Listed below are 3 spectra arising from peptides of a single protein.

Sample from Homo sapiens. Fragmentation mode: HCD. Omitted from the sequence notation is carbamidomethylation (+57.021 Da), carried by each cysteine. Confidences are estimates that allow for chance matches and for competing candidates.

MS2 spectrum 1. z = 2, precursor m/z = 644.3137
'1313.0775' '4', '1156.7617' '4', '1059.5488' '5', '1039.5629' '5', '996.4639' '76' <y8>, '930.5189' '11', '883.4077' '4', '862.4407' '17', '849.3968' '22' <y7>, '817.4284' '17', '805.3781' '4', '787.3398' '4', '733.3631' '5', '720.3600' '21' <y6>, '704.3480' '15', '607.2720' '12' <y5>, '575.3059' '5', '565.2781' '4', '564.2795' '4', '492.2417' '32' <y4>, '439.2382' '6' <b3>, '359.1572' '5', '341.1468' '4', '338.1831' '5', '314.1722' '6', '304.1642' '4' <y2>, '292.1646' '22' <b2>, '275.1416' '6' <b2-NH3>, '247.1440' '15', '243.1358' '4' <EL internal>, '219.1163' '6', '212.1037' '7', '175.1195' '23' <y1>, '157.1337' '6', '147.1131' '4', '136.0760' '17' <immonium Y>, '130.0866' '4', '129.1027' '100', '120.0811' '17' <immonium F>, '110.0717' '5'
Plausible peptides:
* YKFELDTSER [99%]

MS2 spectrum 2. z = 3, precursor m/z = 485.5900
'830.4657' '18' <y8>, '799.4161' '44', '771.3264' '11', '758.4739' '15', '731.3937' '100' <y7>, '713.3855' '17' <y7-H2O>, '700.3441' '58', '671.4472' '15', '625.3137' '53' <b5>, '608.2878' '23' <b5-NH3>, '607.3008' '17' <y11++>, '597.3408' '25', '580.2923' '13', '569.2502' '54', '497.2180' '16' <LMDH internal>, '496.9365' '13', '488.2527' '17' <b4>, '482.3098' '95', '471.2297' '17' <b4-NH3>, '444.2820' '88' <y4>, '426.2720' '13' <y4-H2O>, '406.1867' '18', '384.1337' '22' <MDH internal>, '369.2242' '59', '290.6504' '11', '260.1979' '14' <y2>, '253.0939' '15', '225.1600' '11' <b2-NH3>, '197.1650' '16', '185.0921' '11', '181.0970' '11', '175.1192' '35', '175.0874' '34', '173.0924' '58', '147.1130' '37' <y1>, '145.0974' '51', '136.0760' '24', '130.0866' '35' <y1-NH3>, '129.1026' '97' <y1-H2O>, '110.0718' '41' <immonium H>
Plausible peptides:
* KLMDHVGTEPSIK [90%]

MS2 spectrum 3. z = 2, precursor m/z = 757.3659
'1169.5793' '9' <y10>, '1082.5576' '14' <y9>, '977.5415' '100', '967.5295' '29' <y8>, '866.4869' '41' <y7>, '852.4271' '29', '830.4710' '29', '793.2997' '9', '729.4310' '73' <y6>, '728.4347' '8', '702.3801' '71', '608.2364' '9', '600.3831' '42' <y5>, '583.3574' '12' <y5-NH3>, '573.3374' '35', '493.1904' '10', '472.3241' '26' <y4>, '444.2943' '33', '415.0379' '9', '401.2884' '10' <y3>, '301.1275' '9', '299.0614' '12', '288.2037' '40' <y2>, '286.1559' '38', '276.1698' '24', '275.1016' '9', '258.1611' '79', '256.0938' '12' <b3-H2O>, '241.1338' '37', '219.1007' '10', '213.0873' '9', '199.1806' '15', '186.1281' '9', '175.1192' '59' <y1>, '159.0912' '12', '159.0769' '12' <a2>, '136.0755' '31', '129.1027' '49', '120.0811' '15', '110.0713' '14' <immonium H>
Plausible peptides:
* EGSASDTHEQAILR [99%]

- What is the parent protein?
  Dolichyl-diphosphooligosaccharide--protein glycosyltransferase subunit 2 (RPN2, P04844).

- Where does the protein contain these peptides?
  KLMDHVGTEPSIK (217-229), EGSASDTHEQAILR (276-289), YKFELDTSER (459-468).

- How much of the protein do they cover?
  Of the 631 residues in the protein, the peptides cover 37, or 6%.